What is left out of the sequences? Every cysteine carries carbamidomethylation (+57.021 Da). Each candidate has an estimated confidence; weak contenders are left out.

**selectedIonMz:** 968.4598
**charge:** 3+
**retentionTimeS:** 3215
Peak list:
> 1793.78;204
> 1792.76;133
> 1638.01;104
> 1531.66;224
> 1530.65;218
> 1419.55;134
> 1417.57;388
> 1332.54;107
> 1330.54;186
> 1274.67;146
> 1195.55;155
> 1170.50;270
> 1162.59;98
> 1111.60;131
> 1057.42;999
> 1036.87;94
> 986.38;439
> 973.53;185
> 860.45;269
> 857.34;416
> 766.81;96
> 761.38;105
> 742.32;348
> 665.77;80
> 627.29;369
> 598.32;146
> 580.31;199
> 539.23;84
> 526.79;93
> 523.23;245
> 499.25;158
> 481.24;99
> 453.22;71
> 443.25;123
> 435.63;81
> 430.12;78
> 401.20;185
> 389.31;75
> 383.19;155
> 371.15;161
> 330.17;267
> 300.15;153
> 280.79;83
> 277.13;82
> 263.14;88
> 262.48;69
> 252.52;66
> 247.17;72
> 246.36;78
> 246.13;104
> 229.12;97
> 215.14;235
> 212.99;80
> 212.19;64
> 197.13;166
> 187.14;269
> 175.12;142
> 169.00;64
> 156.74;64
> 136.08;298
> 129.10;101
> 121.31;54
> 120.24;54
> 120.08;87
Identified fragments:
120.08 → immonium F
136.08 → immonium Y
175.12 → y1
187.14 → a2
197.13 → b2-H2O
215.14 → b2
229.12 → internal LD
263.14 → internal VY
300.15 → internal LDA
330.17 → internal TLD
371.15 → internal PGTD
401.20 → internal TLDA
443.25 → b4
499.25 → internal PGTDK
523.23 → y3-NH3
598.32 → internal PGTDKV
627.29 → y4
665.77 → y10++
742.32 → y5
857.34 → y6
986.38 → y7
1057.42 → y8
1111.60 → b11
1170.50 → y9
1195.55 → y20++
1274.67 → b12
1330.54 → y10
1417.57 → y11
1530.65 → y12
1531.66 → y12 M+1
1792.76 → y14
1793.78 → y14 M+1
Candidate: ITLDAPGTDKVYVLSCIAEDDSW[+31.9898]FR (0.85)
PTMs: dioxidation on W23; Chemical formula: C128H195N31O44S; Theoretical neutral mass: 2902.3695 Da; Precursor mass error: -4.1 ppm; Share of listed intensity explained: 70%; Cleavages seen: 15 of 24; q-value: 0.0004; Protein match: Lipocalin-like domain-containing protein (CLI71_06360, A0A2A6EFJ4); Position in protein: 157-181; Neutral mass: 2902.358 Da

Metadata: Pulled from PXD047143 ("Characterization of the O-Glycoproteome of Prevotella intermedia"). Origin (species): Prevotella intermedia ATCC 25611 = DSM 20706. Digestion of the proteins employed trypsin. The instrument was Orbitrap Fusion Lumos.